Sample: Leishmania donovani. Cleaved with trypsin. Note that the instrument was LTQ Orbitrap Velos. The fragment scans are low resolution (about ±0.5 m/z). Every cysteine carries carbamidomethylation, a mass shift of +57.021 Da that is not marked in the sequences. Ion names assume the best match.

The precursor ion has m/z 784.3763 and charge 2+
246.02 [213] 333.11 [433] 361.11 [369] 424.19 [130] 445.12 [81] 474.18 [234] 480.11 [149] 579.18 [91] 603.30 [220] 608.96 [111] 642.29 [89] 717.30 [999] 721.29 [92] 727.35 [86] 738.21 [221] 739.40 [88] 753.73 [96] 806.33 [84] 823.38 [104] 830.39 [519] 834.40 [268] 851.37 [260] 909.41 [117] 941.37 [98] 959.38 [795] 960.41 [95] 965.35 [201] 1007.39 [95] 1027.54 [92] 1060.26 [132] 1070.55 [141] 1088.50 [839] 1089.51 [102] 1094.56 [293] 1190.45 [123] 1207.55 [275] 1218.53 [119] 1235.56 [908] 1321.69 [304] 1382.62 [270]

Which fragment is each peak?
246.02 y2, 361.11 y3, 474.18 y4, 603.30 y5, 717.30 y6, 830.39 y7, 959.38 y8, 1088.50 y9, 1235.56 y10, 1382.62 y11, 727.35 y12^2+, 333.11 b3, 480.11 b4, 738.21 b6, 851.37 b7, 965.35 b8, 1094.56 b9, 1207.55 b10, 941.37 y8-18, 1070.55 y9-18, 1218.53 y10-17, 721.29 b6-17, 834.40 b7-17, 1190.45 b10-17, 823.38 a7, 739.40 b6 iso1, 960.41 y8 iso1, 1089.51 y9 iso1

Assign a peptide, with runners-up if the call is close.
NAFFEELNEIDAR [secure]

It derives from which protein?
Nuclear_segregation_protein_putative/GeneDB:LmjF. 32.0020 (LDBPK_320020, E9BNA7), residues 73 to 85 (shared; other genes: 2).

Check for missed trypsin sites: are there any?
No site was missed.